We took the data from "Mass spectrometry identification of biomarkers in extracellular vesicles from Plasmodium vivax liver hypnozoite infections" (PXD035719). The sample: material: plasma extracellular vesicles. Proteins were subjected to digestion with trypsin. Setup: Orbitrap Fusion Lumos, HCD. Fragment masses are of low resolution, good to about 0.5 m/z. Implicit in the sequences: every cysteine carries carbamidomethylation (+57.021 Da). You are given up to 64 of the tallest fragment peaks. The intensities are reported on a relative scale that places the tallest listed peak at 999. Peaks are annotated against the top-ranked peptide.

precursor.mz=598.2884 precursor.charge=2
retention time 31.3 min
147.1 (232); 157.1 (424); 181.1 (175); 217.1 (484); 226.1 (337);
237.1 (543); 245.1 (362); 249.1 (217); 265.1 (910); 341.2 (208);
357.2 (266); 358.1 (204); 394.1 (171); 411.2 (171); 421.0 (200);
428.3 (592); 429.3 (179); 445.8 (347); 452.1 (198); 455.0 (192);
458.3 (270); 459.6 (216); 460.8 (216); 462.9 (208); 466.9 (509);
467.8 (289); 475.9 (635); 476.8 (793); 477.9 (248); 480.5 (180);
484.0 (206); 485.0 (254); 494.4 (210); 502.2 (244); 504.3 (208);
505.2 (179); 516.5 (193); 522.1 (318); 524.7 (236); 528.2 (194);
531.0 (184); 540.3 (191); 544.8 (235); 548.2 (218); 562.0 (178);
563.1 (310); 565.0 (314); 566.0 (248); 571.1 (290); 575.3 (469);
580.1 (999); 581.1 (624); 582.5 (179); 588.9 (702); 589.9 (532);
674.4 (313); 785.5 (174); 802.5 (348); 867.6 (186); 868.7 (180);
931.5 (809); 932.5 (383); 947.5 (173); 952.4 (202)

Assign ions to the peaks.
147.1 -> y1 | 237.1 -> a2 | 265.1 -> b2 | 394.1 -> b3 | 428.3 -> y4 | 429.3 -> y4+i | 522.1 -> b4 | 575.3 -> y5 | 588.9 -> precursor-H2O²⁺ | 674.4 -> y6 | 785.5 -> y7-NH3 | 802.5 -> y7 | 931.5 -> y8 | 932.5 -> y8+i

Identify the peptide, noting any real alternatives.
1. TM[Dioxidation]EQVM[Oxidation]PALK: very likely, 85%

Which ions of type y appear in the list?
y1, y4, y5, y6, y7 and y8.

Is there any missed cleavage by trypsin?
No.

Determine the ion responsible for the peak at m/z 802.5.
The signal at m/z 802.5 is annotated y7: the last 7 residues (QVMPALK), charge 1+.

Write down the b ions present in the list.
b2, b3 and b4.